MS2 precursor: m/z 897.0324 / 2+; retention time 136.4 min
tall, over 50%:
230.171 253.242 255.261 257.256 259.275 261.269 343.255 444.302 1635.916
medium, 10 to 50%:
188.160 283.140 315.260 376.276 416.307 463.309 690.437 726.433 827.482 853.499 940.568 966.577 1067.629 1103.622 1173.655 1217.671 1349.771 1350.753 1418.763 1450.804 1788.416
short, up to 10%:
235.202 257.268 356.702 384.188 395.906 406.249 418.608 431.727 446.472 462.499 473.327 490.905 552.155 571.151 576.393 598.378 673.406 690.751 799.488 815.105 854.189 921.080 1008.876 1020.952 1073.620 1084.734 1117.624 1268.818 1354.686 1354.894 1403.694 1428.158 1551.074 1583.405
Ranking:
1. [TMT6plex]-LTPGQTLYNISK[TMT6plex] | very strong, 99%
Molecular formula: C76[13C]8H139N17[15N]2O23
Theoretical neutral mass: 1792.0500 Da
Precursor error: +0.1 ppm
Share of listed intensity explained: 42%
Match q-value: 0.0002
Protein match: Nucleoside phosphorylase domain-containing protein (MGAL_10B038876, A0A8B6CR65)
Location: 16-27
Order not fixed by the main ion series: P3-G4
Peak assignments: whole tag at 230.171, int. PGQ at 283.140, a1 at 315.260, b1 at 343.255, y1 at 376.276, int. TPGQ at 384.188, a2 at 416.307, b2 at 444.302, y2 at 463.309, y3 at 576.393, b4 at 598.378, y4-NH3 at 673.406, y4 at 690.437, b5 at 726.433, a6 at 799.488, b6 at 827.482, y5 at 853.499, b7 at 940.568, y6 at 966.577, y7 at 1067.629, b8 at 1103.622, b9 at 1217.671, y10 at 1349.771, y11 at 1450.804

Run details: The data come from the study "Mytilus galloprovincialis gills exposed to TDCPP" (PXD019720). Sample species: Mytilus galloprovincialis. Conditions of this sample: run type: fraction series; material: gills; mixed conditions: control, solvent control (acetone) and TDCPP 10 µg/L at 7 and 28 days; extract: high pH reversed-phase peptide fraction; fraction: fraction 7. Cleavage enzyme: trypsin. Recorded on LTQ Orbitrap Elite.